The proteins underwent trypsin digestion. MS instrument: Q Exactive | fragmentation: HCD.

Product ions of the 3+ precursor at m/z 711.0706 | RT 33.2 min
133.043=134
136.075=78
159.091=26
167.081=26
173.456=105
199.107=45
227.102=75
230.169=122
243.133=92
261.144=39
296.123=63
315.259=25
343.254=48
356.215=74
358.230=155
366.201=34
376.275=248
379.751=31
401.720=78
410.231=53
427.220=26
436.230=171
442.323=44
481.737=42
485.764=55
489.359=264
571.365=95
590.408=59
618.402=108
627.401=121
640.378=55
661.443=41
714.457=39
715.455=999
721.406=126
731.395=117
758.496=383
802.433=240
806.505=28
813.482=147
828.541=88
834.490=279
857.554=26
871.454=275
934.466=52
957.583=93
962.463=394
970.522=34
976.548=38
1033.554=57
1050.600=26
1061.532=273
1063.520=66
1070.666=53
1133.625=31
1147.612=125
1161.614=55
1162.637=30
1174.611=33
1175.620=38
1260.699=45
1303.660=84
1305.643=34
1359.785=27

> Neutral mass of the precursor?
2130.190 Da, the result of (m/z minus 1.00728) times 3.

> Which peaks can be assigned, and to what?
376.275: y1 +K[+229.1629]
489.359: y2 +L
618.402: y3 +E
715.455: y4 +P
358.230: y4++
828.541: y5 +L
957.583: y6 +E
1070.666: y7 +I
343.254: b1 +[+229.1629]-I
442.323: b2 +V
571.365: b3 +E
731.395: b4 +C[+57.0215]
802.433: b5 +A
962.463: b6 +C[+57.0215]
1061.532: b7 +V
1174.611: b8 +I
1303.660: b9 +E
315.259: a1
934.466: a6
199.107: PE-CO internal
227.102: PE internal
243.133: IE internal
356.215: IEL internal
133.043: immonium C(cam)
230.169: cleaved tag
1175.620: b8 13C

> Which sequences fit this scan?
[+229.1629]-IVEC[+57.0215]AC[+57.0215]VIELPELK[+229.1629] (99%)

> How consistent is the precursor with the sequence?
The expected m/z is 711.0684, making the error +3.1 ppm.

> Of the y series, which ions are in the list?
y1, y2, y3, y4, y5, y6 and y7.